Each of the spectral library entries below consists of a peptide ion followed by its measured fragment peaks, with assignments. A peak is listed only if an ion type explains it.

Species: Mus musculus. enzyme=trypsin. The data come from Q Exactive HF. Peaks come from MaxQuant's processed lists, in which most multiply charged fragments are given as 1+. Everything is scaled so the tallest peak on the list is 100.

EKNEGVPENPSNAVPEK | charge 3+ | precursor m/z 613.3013
	Mz: 373.209 intensity: 100 ion: y3
	Mz: 841.444 intensity: 96 ion: y8
	Mz: 341.146 intensity: 35 ion: internal PEN
	Mz: 639.312 intensity: 33 ion: b6-H2O
	Mz: 1181.582 intensity: 30 ion: y11
	Mz: 227.103 intensity: 29 ion: internal PE
	Mz: 955.486 intensity: 21 ion: y9
	Mz: 744.389 intensity: 17 ion: y7
	Mz: 199.108 intensity: 16 ion: internal PE-CO
	Mz: 240.134 intensity: 16 ion: b2-H2O
	Mz: 1164.563 intensity: 15 ion: y11-NH3
	Mz: 147.113 intensity: 15 ion: y1
	Mz: 301.115 intensity: 12 ion: internal NEG
	Mz: 400.183 intensity: 12 ion: internal NEGV
	Mz: 370.173 intensity: 11 ion: internal PSNA
	Mz: 469.241 intensity: 10 ion: y9-H2O(2+)
	Mz: 372.188 intensity: 9 ion: b3
	Mz: 244.093 intensity: 7 ion: internal NE
	Mz: 657.317 intensity: 7 ion: b6
	Mz: 997.459 intensity: 6 ion: b9
	Mz: 258.146 intensity: 6 ion: b2
	Mz: 472.279 intensity: 5 ion: y4
	Mz: 883.423 intensity: 3 ion: b8
	Mz: 187.108 intensity: 3 ion: y3(2+)
	Mz: 354.177 intensity: 3 ion: b3-H2O
	Mz: 299.136 intensity: 3 ion: internal NPS
	Mz: 543.313 intensity: 3 ion: y5
	Mz: 483.223 intensity: 3 ion: b4-H2O
	Mz: 1084.531 intensity: 3 ion: y10
	Mz: 657.364 intensity: 2 ion: y6
	Mz: 185.092 intensity: 2 ion: internal PS
	Mz: 558.252 intensity: 2 ion: b5
	Mz: 167.082 intensity: 1 ion: internal PS-H2O
	Mz: 157.098 intensity: 1 ion: internal GV
P(correct): 99%

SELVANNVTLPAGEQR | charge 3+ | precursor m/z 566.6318
	Mz: 657.331 intensity: 100 ion: y6
	Mz: 871.462 intensity: 26 ion: y8
	Mz: 217.082 intensity: 19 ion: b2
	Mz: 189.087 intensity: 9 ion: a2
	Mz: 770.416 intensity: 8 ion: y7
	Mz: 175.119 intensity: 5 ion: y1
	Mz: 489.243 intensity: 5 ion: y4
	Mz: 429.232 intensity: 4 ion: b4
	Mz: 185.165 intensity: 4 ion: internal LV-CO
	Mz: 187.071 intensity: 4 ion: internal GE
	Mz: 560.276 intensity: 3 ion: y5
	Mz: 159.077 intensity: 2 ion: internal GE-CO
	Mz: 303.178 intensity: 2 ion: y2
	Mz: 213.160 intensity: 1 ion: internal LV
P(correct): 99%